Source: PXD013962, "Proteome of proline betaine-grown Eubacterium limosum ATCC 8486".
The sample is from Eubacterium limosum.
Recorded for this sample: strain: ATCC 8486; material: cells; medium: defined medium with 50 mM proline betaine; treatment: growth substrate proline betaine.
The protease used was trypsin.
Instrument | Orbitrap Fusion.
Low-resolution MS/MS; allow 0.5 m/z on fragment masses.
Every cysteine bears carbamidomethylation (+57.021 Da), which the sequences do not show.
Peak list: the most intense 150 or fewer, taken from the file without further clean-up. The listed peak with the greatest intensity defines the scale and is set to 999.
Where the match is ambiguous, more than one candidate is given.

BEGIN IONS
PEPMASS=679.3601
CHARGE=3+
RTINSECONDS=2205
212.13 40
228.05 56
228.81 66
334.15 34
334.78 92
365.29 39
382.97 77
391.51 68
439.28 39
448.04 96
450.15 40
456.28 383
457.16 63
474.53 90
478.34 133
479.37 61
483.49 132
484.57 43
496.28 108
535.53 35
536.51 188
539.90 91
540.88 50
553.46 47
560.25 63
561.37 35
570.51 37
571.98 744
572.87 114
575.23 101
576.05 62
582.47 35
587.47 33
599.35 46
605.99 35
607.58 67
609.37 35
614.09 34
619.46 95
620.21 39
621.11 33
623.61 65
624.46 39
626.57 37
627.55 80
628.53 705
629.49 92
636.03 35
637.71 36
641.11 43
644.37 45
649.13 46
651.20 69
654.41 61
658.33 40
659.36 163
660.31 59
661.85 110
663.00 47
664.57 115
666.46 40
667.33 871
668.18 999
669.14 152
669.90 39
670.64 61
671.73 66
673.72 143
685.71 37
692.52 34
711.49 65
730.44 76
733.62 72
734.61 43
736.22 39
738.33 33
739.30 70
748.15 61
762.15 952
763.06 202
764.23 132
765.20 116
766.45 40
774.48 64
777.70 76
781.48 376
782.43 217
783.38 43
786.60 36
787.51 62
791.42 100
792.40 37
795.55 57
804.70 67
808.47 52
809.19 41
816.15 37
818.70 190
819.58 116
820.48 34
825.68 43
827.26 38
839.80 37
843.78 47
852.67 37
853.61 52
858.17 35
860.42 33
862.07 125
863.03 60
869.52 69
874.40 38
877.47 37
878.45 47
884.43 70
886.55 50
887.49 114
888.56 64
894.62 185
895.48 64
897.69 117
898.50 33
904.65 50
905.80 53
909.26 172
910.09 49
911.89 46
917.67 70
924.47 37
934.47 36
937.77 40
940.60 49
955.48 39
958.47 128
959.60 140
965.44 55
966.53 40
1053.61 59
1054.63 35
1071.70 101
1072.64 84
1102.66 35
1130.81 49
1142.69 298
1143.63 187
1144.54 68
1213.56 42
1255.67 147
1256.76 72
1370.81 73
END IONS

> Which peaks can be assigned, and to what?
- 667.33: y6
- 571.98: b11 2+
- 628.53: b12 2+
- 456.28: y4
- 781.48: y7
- 1142.69: b11
- 782.43: y7 13C
- 536.51: b10 2+
- 1143.63: b11 13C
- 894.62: y8
- 659.36: b6
- 1255.67: b12
- 673.72: prec-H2O 3+
- 483.49: y9 2+
- 958.47: b9
- 887.49: b8
- 575.23: y11 2+
- 1071.70: b10
- 448.04: y8 2+
- 619.46: b12-H2O 2+
- 539.90: y10 2+
- 474.53: y9-H2O 2+
- 1072.64: b10 13C
- 1256.76: b12 13C
- 888.56: b8 13C
- 895.48: y8 13C
- 457.16: y4 13C
- 560.25: b5
- 660.31: b6 13C

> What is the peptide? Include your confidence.
* TTDELVDLALAINPNPPSR, probability 99%